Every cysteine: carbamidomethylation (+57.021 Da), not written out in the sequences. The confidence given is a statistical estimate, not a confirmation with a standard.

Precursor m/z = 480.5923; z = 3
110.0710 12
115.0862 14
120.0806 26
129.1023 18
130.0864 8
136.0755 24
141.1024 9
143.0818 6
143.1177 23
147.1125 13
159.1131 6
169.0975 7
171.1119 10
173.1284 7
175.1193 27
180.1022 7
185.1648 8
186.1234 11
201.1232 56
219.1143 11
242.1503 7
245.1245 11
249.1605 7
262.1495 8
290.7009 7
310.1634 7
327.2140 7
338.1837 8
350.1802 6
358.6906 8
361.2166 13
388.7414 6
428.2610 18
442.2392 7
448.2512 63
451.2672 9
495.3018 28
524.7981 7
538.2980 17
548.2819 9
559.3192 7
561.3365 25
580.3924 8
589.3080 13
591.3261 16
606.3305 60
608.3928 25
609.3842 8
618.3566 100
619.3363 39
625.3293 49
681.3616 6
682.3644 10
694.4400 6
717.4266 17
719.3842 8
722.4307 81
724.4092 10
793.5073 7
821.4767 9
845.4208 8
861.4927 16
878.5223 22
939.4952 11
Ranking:
* DLYRAPVSSLYR	0.99
Modifications: none | Elemental formula: C65H102N18O19 | Theoretical neutral mass: 1438.7569 Da | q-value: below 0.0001 | Stretches of unproven order: D1-L2
Assigned peaks:
175.12,y1 +R
338.18,y2 +Y
451.27,y3 +L
538.30,y4 +S
625.33,y5 +S
524.80,y9²⁺
606.33,y10²⁺ +Y
548.28,b4
310.16,b5²⁺ +A
358.69,b6²⁺ +P
350.18,b6-NH3²⁺
201.12,a2
136.08,Y immonium

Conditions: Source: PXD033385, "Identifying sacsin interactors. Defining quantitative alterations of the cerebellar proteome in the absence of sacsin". Species listed for the study: Homo sapiens and Mus musculus. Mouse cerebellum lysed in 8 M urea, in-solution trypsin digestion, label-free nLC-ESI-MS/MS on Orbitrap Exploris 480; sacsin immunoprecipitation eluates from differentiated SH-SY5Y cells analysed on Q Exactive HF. Sample conditions: strain: C57BL/6; material: cerebellum; genotype: wild type; extract: whole tissue lysate (8 M urea); method: Orbitrap Exploris 480. The protease used was trypsin. Tandem mass spectra were obtained by HCD.